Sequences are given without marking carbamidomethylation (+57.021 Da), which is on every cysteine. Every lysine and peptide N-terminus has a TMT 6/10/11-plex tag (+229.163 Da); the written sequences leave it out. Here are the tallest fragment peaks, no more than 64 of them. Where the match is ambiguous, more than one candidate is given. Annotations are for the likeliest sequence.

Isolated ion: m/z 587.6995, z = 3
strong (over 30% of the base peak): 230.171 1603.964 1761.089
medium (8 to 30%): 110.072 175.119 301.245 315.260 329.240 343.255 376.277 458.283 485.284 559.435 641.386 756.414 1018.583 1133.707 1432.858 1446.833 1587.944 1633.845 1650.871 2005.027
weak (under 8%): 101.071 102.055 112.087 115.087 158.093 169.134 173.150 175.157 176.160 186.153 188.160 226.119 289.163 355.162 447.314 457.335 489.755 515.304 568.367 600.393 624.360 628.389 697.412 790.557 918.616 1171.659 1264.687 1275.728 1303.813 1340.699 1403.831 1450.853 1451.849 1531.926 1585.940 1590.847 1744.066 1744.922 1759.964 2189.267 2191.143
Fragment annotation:
m/z 101.071: Imm-Q
m/z 102.055: Imm-E
m/z 230.171: whole tag
m/z 301.245: a1
m/z 329.240: b1
m/z 376.277: y1
m/z 458.283: b2
m/z 515.304: b3
m/z 600.393: a4
m/z 628.389: b4
m/z 790.557: y3
m/z 918.616: y4
m/z 1133.707: y6
m/z 1303.813: y8
m/z 1432.858: y9
m/z 1761.089: precursor
Rank 1: VEGITNQGKK
Confidence: very likely
Modified residues: only the fixed ones; Molecular formula: C69[13C]12H140N17[15N]3O22; Calculated mass: 1760.0765 Da; Error: +0.1 ppm; Bond coverage: 7 of 9; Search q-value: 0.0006; Source protein: Ribosome-binding protein 1 (RRBP1, Q9P2E9); Residues: 560-569; Protein's organism: Homo sapiens; Order not fixed by the main ion series: T5-N6, G8-K9

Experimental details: The sample was prepared from Homo sapiens. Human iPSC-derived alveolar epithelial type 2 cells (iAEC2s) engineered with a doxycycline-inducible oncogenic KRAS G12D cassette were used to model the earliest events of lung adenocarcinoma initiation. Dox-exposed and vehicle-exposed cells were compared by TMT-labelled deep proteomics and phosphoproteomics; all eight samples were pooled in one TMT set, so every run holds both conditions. Recorded for this sample: strain: iPSC line with NKX2-1 GFP and SFTPC tdTomato reporters; material: iPSC-derived alveolar epithelial type 2 cells; genotype: doxycycline-inducible KRAS G12D in AAVS1; extract: whole proteome; tmt mix: doxycycline vs vehicle. The proteins had been digested by trypsin. The instrument was Q Exactive HF-X. The software merged each recognised isotope cluster into one peak at charge 1.